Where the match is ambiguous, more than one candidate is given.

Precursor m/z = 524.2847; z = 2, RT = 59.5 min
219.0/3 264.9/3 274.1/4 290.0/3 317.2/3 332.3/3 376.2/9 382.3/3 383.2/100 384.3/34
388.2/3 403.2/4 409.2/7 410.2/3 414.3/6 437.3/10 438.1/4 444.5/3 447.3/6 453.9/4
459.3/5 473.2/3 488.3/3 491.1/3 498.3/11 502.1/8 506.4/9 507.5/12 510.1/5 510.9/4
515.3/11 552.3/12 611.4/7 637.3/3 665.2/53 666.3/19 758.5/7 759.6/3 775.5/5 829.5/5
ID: LIRDIM[Oxidation]DR
Estimated confidence: strong, 90%
Modifications: oxidation on M6
Chemical formula: C43H78N14O14S
Matched intensity: 64%
Observed mass: 1046.555 Da
Stretches of unproven order: L1-R3, D7-R8
Peak identities: [(290.0, "y2"), (383.2, "b3"), (384.3, "b3 iso1"), (437.3, "y3 or b7++"), (498.3, "b4"), (515.3, "p-H2O++"), (611.4, "b5"), (665.2, "y5"), (666.3, "y5 iso1"), (758.5, "b6"), (759.6, "b6 iso1")]

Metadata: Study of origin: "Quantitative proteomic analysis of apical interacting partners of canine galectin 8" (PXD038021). Species: Canis lupus familiaris. Sample details: treatment: GST-galectin 8 pull-down; extract: apical biotinylation and two-step affinity purification. Proteolysis was carried out with trypsin. Acquisition details: instrument LTQ Orbitrap Elite, fragmentation CID. Fragment m/z values are accurate only to about 0.5.